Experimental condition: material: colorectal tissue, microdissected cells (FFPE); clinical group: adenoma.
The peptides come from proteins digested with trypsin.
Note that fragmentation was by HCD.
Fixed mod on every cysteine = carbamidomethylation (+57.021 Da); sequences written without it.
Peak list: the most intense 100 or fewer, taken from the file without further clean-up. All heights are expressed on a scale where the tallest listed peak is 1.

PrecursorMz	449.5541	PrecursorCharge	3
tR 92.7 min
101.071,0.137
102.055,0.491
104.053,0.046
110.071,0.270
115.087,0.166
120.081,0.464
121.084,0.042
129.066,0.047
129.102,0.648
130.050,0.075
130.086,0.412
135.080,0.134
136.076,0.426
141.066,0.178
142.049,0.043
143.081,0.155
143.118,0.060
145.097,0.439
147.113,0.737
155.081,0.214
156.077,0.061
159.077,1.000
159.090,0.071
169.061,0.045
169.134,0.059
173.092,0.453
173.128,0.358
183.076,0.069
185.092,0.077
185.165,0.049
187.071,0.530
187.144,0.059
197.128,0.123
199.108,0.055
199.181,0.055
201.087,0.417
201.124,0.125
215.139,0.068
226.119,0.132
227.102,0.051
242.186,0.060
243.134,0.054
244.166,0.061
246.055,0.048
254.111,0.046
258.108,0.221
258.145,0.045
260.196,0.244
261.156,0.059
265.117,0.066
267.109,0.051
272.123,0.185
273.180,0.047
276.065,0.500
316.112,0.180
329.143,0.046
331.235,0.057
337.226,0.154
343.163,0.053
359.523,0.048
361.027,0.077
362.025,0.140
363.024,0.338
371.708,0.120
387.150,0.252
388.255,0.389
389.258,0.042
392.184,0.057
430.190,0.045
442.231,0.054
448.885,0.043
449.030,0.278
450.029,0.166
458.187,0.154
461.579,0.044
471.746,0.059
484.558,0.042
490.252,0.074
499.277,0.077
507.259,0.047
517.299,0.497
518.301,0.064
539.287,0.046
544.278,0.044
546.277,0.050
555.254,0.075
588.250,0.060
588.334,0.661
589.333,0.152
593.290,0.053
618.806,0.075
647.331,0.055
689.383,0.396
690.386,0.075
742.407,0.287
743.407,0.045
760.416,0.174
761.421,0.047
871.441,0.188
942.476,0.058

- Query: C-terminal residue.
  Lysine, symbol K.

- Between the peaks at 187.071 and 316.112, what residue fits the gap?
  With a residue mass of 129.043, glutamate (E) matches the gap of 129.041.

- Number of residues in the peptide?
  14 residues long.

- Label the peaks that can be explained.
  - y(1), 147.113
- y(2), 260.196
- y(3), 331.235
- y(4), 388.255
- y(5), 517.299
- y(6), 588.334
- y(7), 689.383
- y(8), 760.416
- b(2), 187.071
- b(3), 316.112
- b(4), 387.150
- b(5), 458.187
- y(1)-H2O, 129.102
- y(1)-NH3, 130.086
- y(2)-H2O, 242.186
- y(8)-H2O, 742.407
- y(8)-H2O^2+, 371.708
- y(9)-H2O, 871.441
- y(10)-H2O, 942.476
- y(10)-H2O^2+, 471.746
- y(11)-H2O^2+, 507.259
- b(2)-H2O, 169.061
- a(2), 159.077
- a(5), 430.190
- GA-CO internal, 101.071
- AA-CO internal, 115.087
- GA internal, 129.066
- AA internal, 143.081
- AT-CO internal, 145.097
- AT-H2O internal, 155.081
- AT internal, 173.092
- AE-H2O internal, 183.076
- AE internal, 201.087
- AEA-H2O internal, 254.111
- AEG internal, 258.108
- AEA internal, 272.123
- AEGA internal, 329.143
- AEAA internal, 343.163
- imm. E, 102.055
- y(4) isotope, 389.258
- y(5) isotope, 518.301
- y(6) isotope, 589.333
- y(7) isotope, 690.386
- y(8)-H2O isotope, 743.407
- y(8) isotope, 761.421

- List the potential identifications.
  DAEAAEATAEGALK
ID confidence: 0.99
Alternative assignments: -

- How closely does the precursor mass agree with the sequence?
  With a calculated m/z of 449.5527, the error comes to +3.2 ppm.